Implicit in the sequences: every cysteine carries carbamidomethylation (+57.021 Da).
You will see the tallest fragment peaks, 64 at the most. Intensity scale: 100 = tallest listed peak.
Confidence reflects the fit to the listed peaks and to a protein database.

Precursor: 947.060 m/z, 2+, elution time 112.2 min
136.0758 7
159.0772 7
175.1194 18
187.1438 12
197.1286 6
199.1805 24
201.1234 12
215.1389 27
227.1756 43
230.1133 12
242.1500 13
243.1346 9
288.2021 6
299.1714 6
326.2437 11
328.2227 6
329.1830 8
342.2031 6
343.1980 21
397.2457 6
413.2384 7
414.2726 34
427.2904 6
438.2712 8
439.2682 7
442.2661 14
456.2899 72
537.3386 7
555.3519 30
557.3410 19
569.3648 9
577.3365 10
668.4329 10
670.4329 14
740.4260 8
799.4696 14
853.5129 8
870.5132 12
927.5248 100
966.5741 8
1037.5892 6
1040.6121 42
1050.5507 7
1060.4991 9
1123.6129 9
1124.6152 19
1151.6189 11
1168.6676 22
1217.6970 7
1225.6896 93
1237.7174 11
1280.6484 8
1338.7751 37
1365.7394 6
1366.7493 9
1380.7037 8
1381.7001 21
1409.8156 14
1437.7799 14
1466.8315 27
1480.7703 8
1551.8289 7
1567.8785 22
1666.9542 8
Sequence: ILVTGALGQIGAELTPALR, probability 99%
PTMs: none; Monoisotopic mass: 1892.1095 Da; Matched intensity: 74%; Bonds covered: 16 of 18; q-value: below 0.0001; Neutral mass: 1892.105 Da; Residues whose order the peaks leave open: P16-A17
What each peak is:
159.0772: internal TG
175.1194: y1
187.1438: internal LT-CO
197.1286: internal LT-H2O
199.1805: a2
201.1234: internal VT
215.1389: internal LT
227.1756: b2
230.1133: internal TGA
242.1500: internal QI
243.1346: internal EL
288.2021: y2
299.1714: internal LGQ
326.2437: b3
329.1830: internal VTGA
343.1980: internal TGAL
427.2904: b4
439.2682: y4-NH3
456.2899: y4
537.3386: b6-H2O
555.3519: b6
557.3410: y5
668.4329: b7
670.4329: y6
799.4696: y7
853.5129: b9
870.5132: y8
927.5248: y9
1040.6121: y10
1168.6676: y11
1225.6896: y12
1338.7751: y13
1409.8156: y14
1466.8315: y15
1567.8785: y16
1666.9542: y17

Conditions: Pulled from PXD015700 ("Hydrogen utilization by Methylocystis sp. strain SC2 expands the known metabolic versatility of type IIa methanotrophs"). Origin (species): Methylocystis hydrogenophila. Conditions of this sample: strain: SC2; material: cells. Proteolytic enzyme: trypsin. For these measurements the instrument was Q Exactive.